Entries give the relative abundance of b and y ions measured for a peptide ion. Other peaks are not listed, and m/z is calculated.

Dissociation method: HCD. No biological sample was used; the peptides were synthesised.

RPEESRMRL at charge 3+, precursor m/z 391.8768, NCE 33
[132.102] 638 <y1>
[254.161] 3618 <b2>
[288.203] 851 <y2>
[331.692] 9999 <y5 2+>
[378.193] 1277 <b6 2+>
[383.204] 4043 <b3>
[396.213] 1277 <y6 2+>
[419.243] 2978 <y3>
[443.714] 1277 <b7 2+>
[460.735] 638 <y7 2+>
[509.261] 8510 <y8 2+>
[512.246] 5956 <b4>
[599.278] 851 <b5>
[886.420] 425 <b7>
[1017.515] 425 <y8>

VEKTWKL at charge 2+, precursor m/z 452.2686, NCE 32
[132.102] 3293 <y1>
[229.118] 4877 <b2>
[260.197] 5610 <y2>
[338.213] 1950 <y5 2+>
[357.213] 732 <b3>
[386.721] 1097 <b6 2+>
[402.734] 1341 <y6 2+>
[446.276] 3415 <y3>
[458.261] 1950 <b4>
[547.324] 4511 <y4>
[644.340] 854 <b5>
[675.419] 9999 <y5>
[772.435] 488 <b6>
[804.461] 5854 <y6>

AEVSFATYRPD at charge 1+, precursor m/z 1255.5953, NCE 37
[201.087] 9999 <b2>
[231.098] 7099 <y2>
[300.155] 4199 <b3>
[387.187] 5200 <b4>
[534.256] 1800 <b5>
[550.262] 1400 <y4>
[605.293] 1800 <b6>
[651.310] 800 <y5>
[722.347] 900 <y6>
[1025.505] 2900 <b9>
[1055.516] 2900 <y9>

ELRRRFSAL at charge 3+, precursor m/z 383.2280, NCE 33
[132.102] 9999 <y1>
[203.139] 1864 <y2>
[278.172] 508 <b4 2+>
[290.171] 508 <y3>
[356.222] 1526 <b5 2+>
[375.224] 508 <y6 2+>
[399.235] 1356 <b3>
[429.756] 1356 <b6 2+>
[453.275] 1864 <y7 2+>
[473.272] 2712 <b7 2+>
[508.791] 1694 <b8 2+>
[555.336] 678 <b4>
[593.341] 678 <y5>

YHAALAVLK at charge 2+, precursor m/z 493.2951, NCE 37
[147.113] 5200 <y1>
[260.197] 3999 <y2>
[301.130] 9999 <b2>
[359.265] 1300 <y3>
[372.167] 3000 <b3>
[411.763] 3300 <y8 2+>
[430.302] 1000 <y4>
[443.204] 1400 <b4>
[543.386] 500 <y5>
[556.288] 1700 <b5>
[614.424] 1300 <y6>
[627.325] 3601 <b6>
[685.461] 3401 <y7>
[726.393] 900 <b7>
[822.520] 200 <y8>

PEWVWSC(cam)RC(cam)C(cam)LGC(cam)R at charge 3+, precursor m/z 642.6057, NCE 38
[175.119] 4299 <y1>
[227.103] 9999 <b2>
[335.150] 500 <y2>
[392.171] 1800 <y3>
[413.182] 3100 <b3>
[505.255] 1100 <y4>
[512.250] 600 <b4>
[571.228] 800 <y8 2+>
[614.744] 3401 <y9 2+>
[665.286] 1800 <y5>
[707.783] 9301 <y10 2+>
[757.318] 5297 <y11 2+>
[825.316] 1500 <y6>
[850.357] 8700 <y12 2+>
[914.879] 5600 <y13 2+>

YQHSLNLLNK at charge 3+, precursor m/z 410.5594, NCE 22
[147.113] 1500 <y1>
[187.624] 300 <y3 2+>
[215.098] 200 <b3 2+>
[244.166] 1300 <y4 2+>
[258.614] 600 <b4 2+>
[261.156] 4599 <y2>
[315.156] 1300 <b5 2+>
[357.729] 200 <y6 2+>
[372.177] 3100 <b6 2+>
[374.240] 9999 <y3>
[401.245] 300 <y7 2+>
[428.719] 1400 <b7 2+>
[429.188] 1100 <b3>
[469.775] 2099 <y8 2+>
[485.261] 300 <b8 2+>
[487.324] 6899 <y4>
[516.220] 1600 <b4>
[533.804] 1899 <y9 2+>
[542.283] 200 <b9 2+>
[601.367] 7299 <y5>
[629.304] 1800 <b5>
[714.451] 400 <y6>
[743.347] 3401 <b6>
[801.483] 600 <y7>
[856.431] 1300 <b7>
[969.515] 200 <b8>

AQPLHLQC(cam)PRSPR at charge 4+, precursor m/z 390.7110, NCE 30
[175.119] 1100 <y1>
[200.103] 1600 <b2>
[272.172] 300 <y2>
[306.682] 100 <y5 2+>
[359.204] 300 <y3>
[384.201] 6899 <y9 3+>
[386.698] 500 <y6 2+>
[421.896] 1200 <y10 3+>
[450.727] 2800 <y7 2+>
[454.247] 2199 <y11 3+>
[507.269] 8398 <y8 2+>
[575.799] 9999 <y9 2+>
[632.341] 3601 <y10 2+>
[772.388] 100 <y6>